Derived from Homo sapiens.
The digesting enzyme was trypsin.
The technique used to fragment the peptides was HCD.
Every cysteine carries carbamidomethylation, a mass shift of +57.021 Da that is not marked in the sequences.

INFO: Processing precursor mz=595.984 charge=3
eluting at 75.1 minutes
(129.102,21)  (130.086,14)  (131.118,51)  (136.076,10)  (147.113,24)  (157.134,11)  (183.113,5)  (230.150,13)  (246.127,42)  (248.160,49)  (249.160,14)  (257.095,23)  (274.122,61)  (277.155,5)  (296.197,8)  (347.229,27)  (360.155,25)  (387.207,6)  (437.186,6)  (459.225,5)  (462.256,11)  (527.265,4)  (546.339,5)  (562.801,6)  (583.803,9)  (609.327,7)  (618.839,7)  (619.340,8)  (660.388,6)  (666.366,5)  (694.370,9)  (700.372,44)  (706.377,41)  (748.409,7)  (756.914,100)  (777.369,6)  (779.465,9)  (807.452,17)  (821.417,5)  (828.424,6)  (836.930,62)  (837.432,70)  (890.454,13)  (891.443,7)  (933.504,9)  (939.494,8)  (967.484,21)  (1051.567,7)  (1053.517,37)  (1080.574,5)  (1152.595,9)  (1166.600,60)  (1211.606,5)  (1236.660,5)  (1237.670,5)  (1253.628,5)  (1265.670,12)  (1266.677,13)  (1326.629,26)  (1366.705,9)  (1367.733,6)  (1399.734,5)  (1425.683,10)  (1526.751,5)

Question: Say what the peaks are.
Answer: y1-H2O at 129.102 | y1-NH3 at 130.086 | imm. Y at 136.076 | y1 at 147.113 | y2-H2O at 230.150 | a2 at 246.127 | y2 at 248.160 | int(IY-CO) at 249.160 | b2 at 274.122 | int(IY) at 277.155 | y3 at 347.229 | int(PFD) at 360.155 | b3 at 387.207 | int(CIY) at 437.186 | int(PFDV) at 459.225 | y4 at 462.256 | int(IYIR) at 546.339 | y5 at 609.327 | y10(2+) at 618.839 | y10(2+) 13C at 619.340 | y11(2+) at 700.372 | y6 at 706.377 | y12(2+) at 756.914 | y13(2+) at 836.930 | y13(2+) 13C at 837.432 | b7 at 933.504 | y8 at 967.484 | b8 at 1080.574 | y11 at 1399.734

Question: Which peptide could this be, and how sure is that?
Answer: LCIYIRNFPFDVTK
Posterior probability: 99%

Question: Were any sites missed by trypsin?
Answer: 1 altogether: after R6.